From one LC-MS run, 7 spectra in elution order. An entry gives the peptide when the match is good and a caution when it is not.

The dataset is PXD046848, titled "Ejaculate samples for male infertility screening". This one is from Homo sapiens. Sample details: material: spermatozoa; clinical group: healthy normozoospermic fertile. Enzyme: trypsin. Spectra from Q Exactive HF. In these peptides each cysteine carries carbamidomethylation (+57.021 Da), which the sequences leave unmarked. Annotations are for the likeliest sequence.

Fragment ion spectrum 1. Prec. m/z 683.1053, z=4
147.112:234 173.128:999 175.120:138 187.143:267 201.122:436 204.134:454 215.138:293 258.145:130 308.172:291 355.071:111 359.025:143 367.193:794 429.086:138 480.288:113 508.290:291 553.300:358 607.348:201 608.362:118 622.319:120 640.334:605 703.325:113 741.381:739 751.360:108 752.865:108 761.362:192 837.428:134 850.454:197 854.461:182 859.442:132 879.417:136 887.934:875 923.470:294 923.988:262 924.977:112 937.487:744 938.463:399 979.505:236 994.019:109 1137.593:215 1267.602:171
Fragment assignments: y1 +K at 147.11, y2 +G at 204.13, y3 +Y at 367.19, y5 +SV at 553.30, y6 +S at 640.33, y7 +T at 741.38, y8 +L at 854.46, b2 +SL at 201.12, b3 +G at 258.15, b5 +LH at 508.29, b6 +V at 607.35, b8 +NE at 850.45, b13^2+ at 761.36, b15^2+ +PV at 859.44, b16^2+ +G at 887.93, b17^2+ +V at 937.49, b18^2+ +L at 994.02, y6-18 at 622.32, y8-17 at 837.43, b13-17^2+ at 752.87, b16-17^2+ at 879.42, a2 at 173.13, internal LT-28 at 187.14, internal LT at 215.14, internal GLH at 308.17
Candidate peptides:
- SLGLHVNEEEQERPVGVLTSSVYGK at M+2 99%
PTMs: none
Monoisotopic mass: 2726.3875 Da
Bond coverage: 15 of 24
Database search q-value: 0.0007
Protein's organism: Homo sapiens
Neutral mass: 2728.392 Da (M+2 peak)

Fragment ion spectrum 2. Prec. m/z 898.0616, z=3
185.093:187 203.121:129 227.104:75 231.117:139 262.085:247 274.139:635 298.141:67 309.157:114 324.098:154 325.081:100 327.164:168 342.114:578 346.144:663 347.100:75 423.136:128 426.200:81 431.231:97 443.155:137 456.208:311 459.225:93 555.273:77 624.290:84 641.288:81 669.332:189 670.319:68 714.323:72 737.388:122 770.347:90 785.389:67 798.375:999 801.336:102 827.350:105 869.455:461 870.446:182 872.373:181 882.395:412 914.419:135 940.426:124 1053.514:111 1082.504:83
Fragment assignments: y3 +PSA at 274.14, b8 at 872.37, y4-18 at 327.16, b2-18 at 185.09
Candidate peptides:
- TTEDPEAQPPSTEEEGLIFCDAPSA at M+1 60%
Neutral mass: 2691.163 Da (M+1 peak)

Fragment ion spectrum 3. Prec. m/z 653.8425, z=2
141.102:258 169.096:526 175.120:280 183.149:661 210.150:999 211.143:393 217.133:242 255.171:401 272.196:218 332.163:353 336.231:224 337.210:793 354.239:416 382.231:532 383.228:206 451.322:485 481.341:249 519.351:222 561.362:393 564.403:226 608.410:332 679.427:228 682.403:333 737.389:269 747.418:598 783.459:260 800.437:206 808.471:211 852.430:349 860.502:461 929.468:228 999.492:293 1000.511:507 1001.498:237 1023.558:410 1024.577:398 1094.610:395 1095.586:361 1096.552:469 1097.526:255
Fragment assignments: y1 +R at 175.12, y6 at 737.39, y7 +D at 852.43, y8 +F at 999.49, y9 +P at 1096.55, b2 +PL at 211.14, a2 at 183.15
Candidate peptides:
- PLPFDSLNTFR 99%
PTMs: none
Monoisotopic mass: 1305.6717 Da
Bond coverage: 5 of 10
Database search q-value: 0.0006
Protein's organism: Homo sapiens
Neutral mass: 1305.670 Da

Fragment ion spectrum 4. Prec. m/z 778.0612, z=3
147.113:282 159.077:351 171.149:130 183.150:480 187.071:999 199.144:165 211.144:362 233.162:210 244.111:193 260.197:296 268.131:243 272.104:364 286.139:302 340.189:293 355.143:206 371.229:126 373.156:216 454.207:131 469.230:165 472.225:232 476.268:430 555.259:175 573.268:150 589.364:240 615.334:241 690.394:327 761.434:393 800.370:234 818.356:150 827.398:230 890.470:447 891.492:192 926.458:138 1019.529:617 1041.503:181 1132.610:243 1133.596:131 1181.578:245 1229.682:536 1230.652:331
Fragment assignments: none made
Candidate peptides: no confident match
Neutral mass: 2331.162 Da

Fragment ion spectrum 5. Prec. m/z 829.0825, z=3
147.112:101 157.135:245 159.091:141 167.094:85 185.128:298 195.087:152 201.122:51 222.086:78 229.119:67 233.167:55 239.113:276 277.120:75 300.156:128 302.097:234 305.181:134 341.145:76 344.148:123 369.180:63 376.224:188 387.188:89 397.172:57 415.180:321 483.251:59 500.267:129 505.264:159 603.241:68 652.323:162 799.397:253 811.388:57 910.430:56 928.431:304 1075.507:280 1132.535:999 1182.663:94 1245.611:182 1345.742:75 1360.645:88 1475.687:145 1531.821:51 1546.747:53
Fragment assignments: y1 +K at 147.11, y10 at 1182.66, y11 +Y at 1345.74, y12 +W at 1531.82, b2 +TH at 239.11, W immonium at 159.09
Candidate peptides:
- THPDQFN[Deamidated]LWYTLDRPPIGWK 50%
- THPDQFNLWYTLDRPPIGWK at M+1 25%
- THPDQ[Deamidated]FNLWYTLDRPPIGWK 15%
Protein's organism: Homo sapiens
Neutral mass: 2484.226 Da

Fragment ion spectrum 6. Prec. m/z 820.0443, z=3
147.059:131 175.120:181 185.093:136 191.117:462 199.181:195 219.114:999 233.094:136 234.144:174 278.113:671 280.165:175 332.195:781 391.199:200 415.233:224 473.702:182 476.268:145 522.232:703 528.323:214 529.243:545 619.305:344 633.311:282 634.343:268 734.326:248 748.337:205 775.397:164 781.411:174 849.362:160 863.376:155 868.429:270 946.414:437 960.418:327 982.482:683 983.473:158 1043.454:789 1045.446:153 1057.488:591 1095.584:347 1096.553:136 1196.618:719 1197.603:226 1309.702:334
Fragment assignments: none made
Candidate peptides: unassigned
Neutral mass: 2457.111 Da

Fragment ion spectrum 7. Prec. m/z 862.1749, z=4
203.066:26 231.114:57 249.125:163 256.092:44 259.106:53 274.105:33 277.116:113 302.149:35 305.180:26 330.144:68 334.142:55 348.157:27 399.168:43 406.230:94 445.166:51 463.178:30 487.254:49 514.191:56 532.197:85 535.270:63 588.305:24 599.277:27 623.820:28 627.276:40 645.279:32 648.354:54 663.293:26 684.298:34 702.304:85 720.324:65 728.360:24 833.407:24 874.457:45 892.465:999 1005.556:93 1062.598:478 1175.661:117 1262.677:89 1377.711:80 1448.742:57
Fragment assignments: none made
Candidate peptides: no reliable match
Neutral mass: 3444.670 Da